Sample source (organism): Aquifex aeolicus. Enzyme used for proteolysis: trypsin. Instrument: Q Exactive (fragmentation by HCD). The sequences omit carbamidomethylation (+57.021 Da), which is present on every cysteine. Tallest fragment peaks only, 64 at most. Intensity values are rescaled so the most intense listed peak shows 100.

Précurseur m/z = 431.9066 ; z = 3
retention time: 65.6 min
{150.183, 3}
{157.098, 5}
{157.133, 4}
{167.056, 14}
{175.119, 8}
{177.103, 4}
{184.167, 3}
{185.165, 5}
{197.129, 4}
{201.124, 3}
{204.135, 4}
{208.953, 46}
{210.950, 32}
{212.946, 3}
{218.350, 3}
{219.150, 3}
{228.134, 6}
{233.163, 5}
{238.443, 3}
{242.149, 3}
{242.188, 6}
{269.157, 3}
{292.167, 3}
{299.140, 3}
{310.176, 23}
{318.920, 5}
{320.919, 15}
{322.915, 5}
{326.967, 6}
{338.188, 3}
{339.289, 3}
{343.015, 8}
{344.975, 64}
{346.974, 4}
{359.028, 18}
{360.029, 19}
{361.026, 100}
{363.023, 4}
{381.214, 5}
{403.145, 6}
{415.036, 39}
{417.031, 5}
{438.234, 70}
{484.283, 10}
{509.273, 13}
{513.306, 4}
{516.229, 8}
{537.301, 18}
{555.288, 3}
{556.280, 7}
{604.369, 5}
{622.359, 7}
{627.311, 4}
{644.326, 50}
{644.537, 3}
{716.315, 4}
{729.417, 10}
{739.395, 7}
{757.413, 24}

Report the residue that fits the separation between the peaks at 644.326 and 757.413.
For a gap of 113.087, the match is leucine or isoleucine (L/I), with residue mass 113.084.

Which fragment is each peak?
ion	m/z
int. VGA	228.134
b2	242.188
y5 2+	269.157
y2-H2O	292.167
y2	310.176
y3	381.214
int. TEGD	403.145
y4	438.234
y5	537.301
b6-NH3	627.311
b6	644.326
a7	729.417
b7-H2O	739.395
b7	757.413

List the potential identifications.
{"KITEGDLVGAYK": 0.99}

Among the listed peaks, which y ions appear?
y2, y3, y4 and y5.